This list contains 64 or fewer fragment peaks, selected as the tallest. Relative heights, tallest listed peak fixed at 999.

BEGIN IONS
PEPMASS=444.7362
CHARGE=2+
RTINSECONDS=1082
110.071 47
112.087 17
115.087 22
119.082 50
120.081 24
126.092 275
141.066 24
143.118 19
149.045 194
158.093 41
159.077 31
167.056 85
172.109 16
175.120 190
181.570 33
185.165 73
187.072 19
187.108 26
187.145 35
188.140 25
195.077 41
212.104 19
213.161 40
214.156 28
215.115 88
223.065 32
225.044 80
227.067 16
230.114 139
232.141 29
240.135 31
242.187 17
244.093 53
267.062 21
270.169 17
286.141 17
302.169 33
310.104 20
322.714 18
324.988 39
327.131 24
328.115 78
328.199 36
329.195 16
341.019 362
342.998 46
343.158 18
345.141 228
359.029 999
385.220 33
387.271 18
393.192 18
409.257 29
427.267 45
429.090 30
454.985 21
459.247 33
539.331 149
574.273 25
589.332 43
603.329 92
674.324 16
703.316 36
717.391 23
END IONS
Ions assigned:
y(1) 175.120
y(3) 393.192
y(5) 603.329
y(5)(2+) 302.169
b(2) 286.141
y(1)-17 158.093
y(3)-64 329.195
y(5)-64 539.331
y(5)-64(2+) 270.169
a(1) 143.118
R-17 immonium 112.087
K(ac)-17 immonium 126.092
Possible sequences:
1) K[Acetyl]DPIM[Oxidation]AR	90%
Calculated mass: 887.4535 Da; Explained intensity: 20%; Cleavages seen: 3 of 6; Protein: Ribosomal RNA-processing protein 15 (RRP15, Q06511); Protein positions: 120-126; Precursor neutral mass: 887.458 Da

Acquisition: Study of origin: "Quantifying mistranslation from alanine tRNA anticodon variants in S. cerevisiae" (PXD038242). The sample was prepared from Saccharomyces cerevisiae. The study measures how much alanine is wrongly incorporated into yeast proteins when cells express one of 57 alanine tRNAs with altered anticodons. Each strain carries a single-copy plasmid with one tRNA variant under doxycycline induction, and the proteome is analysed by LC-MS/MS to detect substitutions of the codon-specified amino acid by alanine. Sample details: material: cells; medium: medium lacking leucine and uracil. The digestion used trypsin. Peptides were fragmented with HCD and the spectra were recorded on Orbitrap Eclipse.